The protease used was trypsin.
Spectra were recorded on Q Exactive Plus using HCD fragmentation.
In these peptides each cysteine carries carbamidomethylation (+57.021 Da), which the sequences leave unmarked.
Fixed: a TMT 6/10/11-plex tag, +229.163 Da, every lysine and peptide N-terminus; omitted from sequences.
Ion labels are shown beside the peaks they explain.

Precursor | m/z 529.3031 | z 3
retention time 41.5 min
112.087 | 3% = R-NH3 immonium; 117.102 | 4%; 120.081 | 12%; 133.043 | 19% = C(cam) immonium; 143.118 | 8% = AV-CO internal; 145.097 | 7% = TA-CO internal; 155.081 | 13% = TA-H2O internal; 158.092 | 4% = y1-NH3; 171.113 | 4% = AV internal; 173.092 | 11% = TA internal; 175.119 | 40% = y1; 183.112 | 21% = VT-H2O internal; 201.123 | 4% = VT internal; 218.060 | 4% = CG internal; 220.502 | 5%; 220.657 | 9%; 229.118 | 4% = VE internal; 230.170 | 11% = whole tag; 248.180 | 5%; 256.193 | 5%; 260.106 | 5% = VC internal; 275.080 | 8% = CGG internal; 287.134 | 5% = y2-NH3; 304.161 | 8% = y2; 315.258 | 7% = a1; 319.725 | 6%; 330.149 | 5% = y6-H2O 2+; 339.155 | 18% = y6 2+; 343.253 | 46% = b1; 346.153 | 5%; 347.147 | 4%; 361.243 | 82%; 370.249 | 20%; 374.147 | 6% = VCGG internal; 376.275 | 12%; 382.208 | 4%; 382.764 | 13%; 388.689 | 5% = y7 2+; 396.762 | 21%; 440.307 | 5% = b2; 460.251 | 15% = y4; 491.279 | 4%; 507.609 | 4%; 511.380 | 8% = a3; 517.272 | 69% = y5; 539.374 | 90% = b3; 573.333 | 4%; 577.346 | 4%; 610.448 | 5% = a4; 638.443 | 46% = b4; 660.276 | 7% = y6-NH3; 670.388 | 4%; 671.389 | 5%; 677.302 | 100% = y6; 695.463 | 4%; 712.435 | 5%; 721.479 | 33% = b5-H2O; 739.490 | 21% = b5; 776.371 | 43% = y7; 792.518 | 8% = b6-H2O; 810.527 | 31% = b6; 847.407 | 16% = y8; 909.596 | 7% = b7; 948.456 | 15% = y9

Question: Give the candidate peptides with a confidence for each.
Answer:
  LPVVTAVCGGVER - 99%

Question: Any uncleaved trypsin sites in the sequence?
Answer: It has none.

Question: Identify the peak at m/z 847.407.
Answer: m/z 847.407 is y8: the last 8 residues (AVCGGVER), charge 1+.

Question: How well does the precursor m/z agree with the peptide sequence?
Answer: A theoretical m/z of 529.3026 puts the error at +0.9 ppm.